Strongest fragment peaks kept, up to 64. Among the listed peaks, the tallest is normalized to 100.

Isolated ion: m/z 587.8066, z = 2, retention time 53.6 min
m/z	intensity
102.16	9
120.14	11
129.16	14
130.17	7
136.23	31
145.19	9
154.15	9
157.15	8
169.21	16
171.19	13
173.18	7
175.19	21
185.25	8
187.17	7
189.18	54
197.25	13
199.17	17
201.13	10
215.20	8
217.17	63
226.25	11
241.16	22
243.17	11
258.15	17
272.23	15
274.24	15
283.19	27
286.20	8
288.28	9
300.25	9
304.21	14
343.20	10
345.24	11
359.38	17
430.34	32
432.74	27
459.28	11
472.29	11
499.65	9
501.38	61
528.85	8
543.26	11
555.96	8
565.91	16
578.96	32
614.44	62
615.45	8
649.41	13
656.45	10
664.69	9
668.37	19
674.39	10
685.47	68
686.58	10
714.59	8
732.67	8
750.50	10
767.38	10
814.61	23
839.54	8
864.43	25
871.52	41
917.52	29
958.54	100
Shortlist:
#1 SESGEALAAAIR (prob. 99%)
Calculated mass: 1173.5990 Da
Matched intensity: 56%
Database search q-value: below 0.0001
Observed mass: 1173.599 Da
Ions assigned: 157.15 y1-H2O | 175.19 y1 | 189.18 a2 | 199.17 b2-H2O | 217.17 b2 | 286.20 b3-H2O | 288.28 y2 | 304.21 b3 | 343.20 b4-H2O | 359.38 y3 | 430.34 y4 | 472.29 b5-H2O | 501.38 y5 | 543.26 b6-H2O | 578.96 prec-H2O(2+) | 614.44 y6 | 615.45 y6 isotope | 674.39 b7 | 685.47 y7 | 686.58 y7 isotope | 814.61 y8 | 871.52 y9 | 958.54 y10

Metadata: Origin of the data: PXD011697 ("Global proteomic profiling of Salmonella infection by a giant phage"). The sample: organism: Salmonella enterica serovar Typhimurium; material: cells; medium: M9CA medium with glucose. Proteolysis was carried out with trypsin. The data come from Orbitrap Fusion Lumos. Fragment m/z values are accurate only to about 0.5.